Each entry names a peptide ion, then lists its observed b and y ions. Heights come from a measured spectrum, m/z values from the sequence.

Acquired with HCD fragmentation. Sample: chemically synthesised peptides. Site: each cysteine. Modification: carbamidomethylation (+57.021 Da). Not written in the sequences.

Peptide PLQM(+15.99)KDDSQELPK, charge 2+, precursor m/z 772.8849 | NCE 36
147.113 19 y1
211.144 17 b2
244.166 100 y2
339.203 20 b3
357.250 11 y3
486.238 9 b4
701.383 9 y6
931.419 8 b8
931.437 8 y8
1059.532 9 y9

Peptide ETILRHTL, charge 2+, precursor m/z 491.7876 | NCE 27
132.102 5 y1
231.098 26 b2
233.150 42 y2
320.200 3 y5^2+
344.182 9 b3
370.208 13 y3
375.716 12 b6^2+
376.742 28 y6^2+
426.240 100 b7^2+
427.266 35 y7^2+
526.310 38 y4
613.367 15 b5
639.394 73 y5
750.426 48 b6
752.478 61 y6
853.525 10 y7

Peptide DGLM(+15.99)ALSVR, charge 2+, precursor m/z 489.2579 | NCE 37
173.056 11 b2
175.119 28 y1
237.655 1 y4^2+
274.187 7 y2
286.140 27 b3
346.692 2 y6^2+
361.219 42 y3
403.234 1 y7^2+
433.175 5 b4
474.303 43 y4
504.212 1 b5
545.341 100 y5
692.376 29 y6
805.460 1 y7

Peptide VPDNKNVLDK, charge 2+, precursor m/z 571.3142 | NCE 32
147.113 8 y1
197.128 3 b2
262.140 10 y2
312.155 1 b3
358.719 1 y6^2+
375.224 3 y3
384.206 1 b7^2+
415.740 6 y7^2+
426.198 1 b4
473.254 5 y8^2+
474.292 1 y4
498.261 1 b9^2+
521.780 100 y9^2+
554.293 1 b5
588.335 5 y5
668.336 4 b6
716.430 2 y6
767.405 2 b7
830.473 6 y7
880.489 2 b8
945.500 12 y8
995.516 2 b9
1042.553 7 y9

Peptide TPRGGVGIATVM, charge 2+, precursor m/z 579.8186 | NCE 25
150.058 14 y1
249.127 100 y2
350.174 8 y3
369.716 5 b8^2+
405.235 13 b9^2+
455.759 38 b10^2+
505.293 11 b11^2+
568.320 7 b6
625.342 4 b7
738.426 28 b8
809.463 35 b9
910.510 46 b10
1009.579 14 b11

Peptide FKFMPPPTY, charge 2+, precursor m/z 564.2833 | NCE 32
182.081 41 y1
276.171 30 b2
277.643 2 b4^2+
283.129 20 y2
326.170 14 b5^2+
374.696 16 b6^2+
380.182 42 y3
423.239 30 b3
473.746 1 b8^2+
477.234 100 y4
554.280 35 b4
574.287 91 y5
651.332 34 b5
705.328 1 y6
748.385 15 b6
845.438 2 b7
946.486 9 b8
980.491 2 y8

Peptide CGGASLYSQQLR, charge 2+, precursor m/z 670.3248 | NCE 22
175.119 14 y1
218.059 13 b2
275.081 27 b3
288.203 9 y2
346.118 45 b4
416.262 12 y3
433.150 17 b5
544.320 15 y4
546.234 24 b6
561.799 3 y10^2+
631.352 61 y5
709.297 18 b7
794.416 100 y6
796.329 3 b8
907.500 32 y7
924.388 5 b9
994.532 76 y8
1052.447 5 b10
1065.569 11 y9
1122.590 13 y10
1165.531 8 b11
1179.612 6 y11